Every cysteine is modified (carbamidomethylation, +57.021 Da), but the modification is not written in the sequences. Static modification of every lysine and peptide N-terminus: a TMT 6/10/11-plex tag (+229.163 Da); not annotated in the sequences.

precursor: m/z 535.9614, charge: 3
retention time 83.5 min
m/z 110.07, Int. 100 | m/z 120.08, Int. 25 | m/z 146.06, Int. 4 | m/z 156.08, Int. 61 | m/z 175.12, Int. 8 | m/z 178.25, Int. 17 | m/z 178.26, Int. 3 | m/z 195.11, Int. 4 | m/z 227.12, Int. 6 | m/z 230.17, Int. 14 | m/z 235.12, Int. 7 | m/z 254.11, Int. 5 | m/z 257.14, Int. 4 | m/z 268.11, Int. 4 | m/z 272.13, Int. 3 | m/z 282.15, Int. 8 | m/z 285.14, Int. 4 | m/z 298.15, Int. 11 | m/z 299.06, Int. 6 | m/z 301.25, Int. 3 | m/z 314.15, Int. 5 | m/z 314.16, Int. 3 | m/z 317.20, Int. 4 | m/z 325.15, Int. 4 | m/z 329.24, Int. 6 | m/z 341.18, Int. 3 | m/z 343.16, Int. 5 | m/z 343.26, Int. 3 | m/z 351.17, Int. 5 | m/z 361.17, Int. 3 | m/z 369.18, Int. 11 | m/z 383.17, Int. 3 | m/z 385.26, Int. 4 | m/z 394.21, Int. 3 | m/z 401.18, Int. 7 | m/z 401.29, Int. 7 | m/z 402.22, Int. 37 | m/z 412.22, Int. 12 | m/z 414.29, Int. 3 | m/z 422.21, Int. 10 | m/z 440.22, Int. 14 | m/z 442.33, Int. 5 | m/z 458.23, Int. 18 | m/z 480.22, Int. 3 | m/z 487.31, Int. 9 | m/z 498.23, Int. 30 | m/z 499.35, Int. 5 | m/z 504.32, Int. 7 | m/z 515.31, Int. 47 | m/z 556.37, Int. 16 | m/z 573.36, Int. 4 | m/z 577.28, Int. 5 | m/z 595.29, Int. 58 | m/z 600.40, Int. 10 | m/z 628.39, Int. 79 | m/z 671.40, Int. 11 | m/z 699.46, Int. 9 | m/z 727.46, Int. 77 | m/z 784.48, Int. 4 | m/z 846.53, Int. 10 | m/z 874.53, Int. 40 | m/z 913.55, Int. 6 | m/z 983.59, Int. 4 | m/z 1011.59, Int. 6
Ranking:
- GDIIVFHPPSSAH | 99%
Modifications: only the fixed ones | Calculated monoisotopic mass: 1604.8514 Da | Precursor error: +6.8 ppm | Matched intensity: 79% | Cleavages seen: 11 of 12 | Organism: Desulfitobacterium hafniense | Order taken from the database: G1-D2
Annotation: 110.07 (immonium H), 628.39 (b4), 727.46 (b5), 156.08 (y1), 595.29 (y6), 515.31 (b3), 874.53 (b6), 402.22 (b2), 498.23 (y5), 120.08 (immonium F), 440.22 (y8^2+), 230.17 (tag ion), 369.18 (int(PPSS)), 298.15 (y6^2+), 600.40 (a4), 846.53 (a6), 487.31 (a3), 699.46 (a5), 282.15 (int(PPS)), 401.18 (y4), 235.12 (int(HP)), 1011.59 (b7), 227.12 (y2), 314.15 (y3), 254.11 (int(PSS-H2O)), 343.16 (int(PSSA)), 577.28 (y6-H2O), 257.14 (int(FH-CO)), 285.14 (int(FH)), 195.11 (int(PP)), 983.59 (a7), 480.22 (y5-H2O), 272.13 (int(PSS)), 383.17 (y4-H2O)

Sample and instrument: The sample analysed here came from Desulfitobacterium hafniense DCB-2. The sample: strain: DCB-2; material: cells; extract: OFF-Gel peptide fraction; fraction: 08. Digest: trypsin. Spectra were acquired by HCD fragmentation; the instrument was Orbitrap Fusion Lumos.